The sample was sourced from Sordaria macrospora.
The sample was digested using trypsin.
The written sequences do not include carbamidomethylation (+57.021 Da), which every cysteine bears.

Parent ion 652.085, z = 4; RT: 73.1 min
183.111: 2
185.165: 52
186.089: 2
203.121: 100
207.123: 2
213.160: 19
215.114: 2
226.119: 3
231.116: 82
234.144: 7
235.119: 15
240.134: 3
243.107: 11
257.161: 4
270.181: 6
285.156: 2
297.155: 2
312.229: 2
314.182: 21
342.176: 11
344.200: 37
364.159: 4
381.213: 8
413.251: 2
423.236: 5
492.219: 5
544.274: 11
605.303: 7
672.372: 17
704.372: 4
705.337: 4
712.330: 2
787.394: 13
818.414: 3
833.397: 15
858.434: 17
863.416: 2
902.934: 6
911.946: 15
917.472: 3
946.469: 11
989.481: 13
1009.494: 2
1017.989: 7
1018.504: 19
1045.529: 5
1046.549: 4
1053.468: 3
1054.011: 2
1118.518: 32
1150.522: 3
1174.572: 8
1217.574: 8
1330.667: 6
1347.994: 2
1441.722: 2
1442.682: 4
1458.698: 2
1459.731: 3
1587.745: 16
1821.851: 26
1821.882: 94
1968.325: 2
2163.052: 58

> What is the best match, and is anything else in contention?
{"MVLVGAGGVPHEQLVEMADKYFSK": "very high, 99%"}

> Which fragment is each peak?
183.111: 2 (unassigned)
185.165: 52 (int VL-CO)
186.089: 2 (int GAG)
203.121: 100 (a2)
207.123: 2 (int PH-CO)
213.160: 19 (int VL)
215.114: 2 (unassigned)
226.119: 3 (unassigned)
231.116: 82 (b2)
234.144: 7 (y2)
235.119: 15 (int PH)
240.134: 3 (unassigned)
243.107: 11 (int GAGG)
257.161: 4 (unassigned)
270.181: 6 (int LVG)
285.156: 2 (int VGAG)
297.155: 2 (unassigned)
312.229: 2 (int VLV)
314.182: 21 (unassigned)
342.176: 11 (unassigned)
344.200: 37 (b3)
364.159: 4 (int PHE)
381.213: 8 (y3)
413.251: 2 (unassigned)
423.236: 5 (unassigned)
492.219: 5 (int PHEQ)
544.274: 11 (y4)
605.303: 7 (int PHEQL)
672.372: 17 (y5)
704.372: 4 (int PHEQLV)
705.337: 4 (unassigned)
712.330: 2 (unassigned)
787.394: 13 (y6)
818.414: 3 (unassigned)
833.397: 15 (unassigned)
858.434: 17 (y7)
863.416: 2 (unassigned)
902.934: 6 (y15-NH3++)
911.946: 15 (unassigned)
917.472: 3 (unassigned)
946.469: 11 (unassigned)
989.481: 13 (y8)
1009.494: 2 (y18-NH3++)
1017.989: 7 (unassigned)
1018.504: 19 (unassigned)
1045.529: 5 (unassigned)
1046.549: 4 (unassigned)
1053.468: 3 (unassigned)
1054.011: 2 (unassigned)
1118.518: 32 (y9)
1150.522: 3 (unassigned)
1174.572: 8 (unassigned)
1217.574: 8 (y10)
1330.667: 6 (y11)
1347.994: 2 (unassigned)
1441.722: 2 (unassigned)
1442.682: 4 (unassigned)
1458.698: 2 (unassigned)
1459.731: 3 (unassigned)
1587.745: 16 (unassigned)
1821.851: 26 (unassigned)
1821.882: 94 (y15)
1968.325: 2 (unassigned)
2163.052: 58 (y20)

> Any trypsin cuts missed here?
Uncut after K20; total 1.

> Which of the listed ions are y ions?
y2, y3, y4, y5, y6, y7, y8, y9, y10, y11, y15 and y20.